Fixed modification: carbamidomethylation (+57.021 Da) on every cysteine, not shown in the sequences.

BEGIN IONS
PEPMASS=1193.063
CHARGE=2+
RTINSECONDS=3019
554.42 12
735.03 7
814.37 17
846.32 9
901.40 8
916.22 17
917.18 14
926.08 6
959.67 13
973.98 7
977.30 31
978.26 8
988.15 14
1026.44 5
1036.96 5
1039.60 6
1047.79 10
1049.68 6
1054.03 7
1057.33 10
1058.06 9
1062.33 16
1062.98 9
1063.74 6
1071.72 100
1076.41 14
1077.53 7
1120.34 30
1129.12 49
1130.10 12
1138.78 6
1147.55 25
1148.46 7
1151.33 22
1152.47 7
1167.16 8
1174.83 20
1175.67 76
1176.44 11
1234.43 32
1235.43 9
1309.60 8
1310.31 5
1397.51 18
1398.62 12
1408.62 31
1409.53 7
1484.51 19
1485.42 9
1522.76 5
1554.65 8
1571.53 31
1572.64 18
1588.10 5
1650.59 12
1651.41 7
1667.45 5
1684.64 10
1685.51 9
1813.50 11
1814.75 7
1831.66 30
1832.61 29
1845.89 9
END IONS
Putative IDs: {"KYFDFLSSYSAVNQGHCHPK": "high, 99%"}
Modified residues: only the fixed ones
Formula: C108H153N29O31S
Monoisotopic mass: 2384.1008 Da
Bonds covered: 15 of 19
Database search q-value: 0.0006
Organism: Homo sapiens
Observed mass: 2384.111 Da
Order not shown by the fragments: G15-H18, P19-K20
Fragment assignments:
735.03 → y6
977.30 → y8
1076.41 → y9
1147.55 → y10
1234.43 → y11
1397.51 → y12
1484.51 → y13
1571.53 → y14
1684.64 → y15
1831.66 → y16
916.22 → y16 2+
973.98 → y17 2+
1047.79 → y18 2+
1129.12 → y19 2+
814.37 → b6
901.40 → b7
988.15 → b8
1151.33 → b9
1309.60 → b11
1408.62 → b12
1522.76 → b13
1650.59 → b14
1071.72 → b18 2+
846.32 → y7-NH3
1554.65 → y14-NH3
1814.75 → y16-NH3
1120.34 → b19 2+ or y19-H2O 2+
978.26 → y8 M+1
1077.53 → y9 M+1
1148.46 → y10 M+1
1152.47 → b9 M+1
1235.43 → y11 M+1
1398.62 → y12 M+1
1409.53 → b12 M+1
1485.42 → y13 M+1
1572.64 → y14 M+1
1651.41 → b14 M+1
1685.51 → y15 M+1
1832.61 → y16 M+1

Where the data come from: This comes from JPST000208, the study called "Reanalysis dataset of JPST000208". The sample was prepared from Homo sapiens. Recorded for this sample: material: cultured cells; health: colorectal cancer; mixed cell lines: SW480 (non-metastatic) and SW620 (metastatic). The protease used was trypsin. What were the spectra measured on? LTQ Orbitrap Velos. Fragment masses are of low resolution, good to about 0.5 m/z.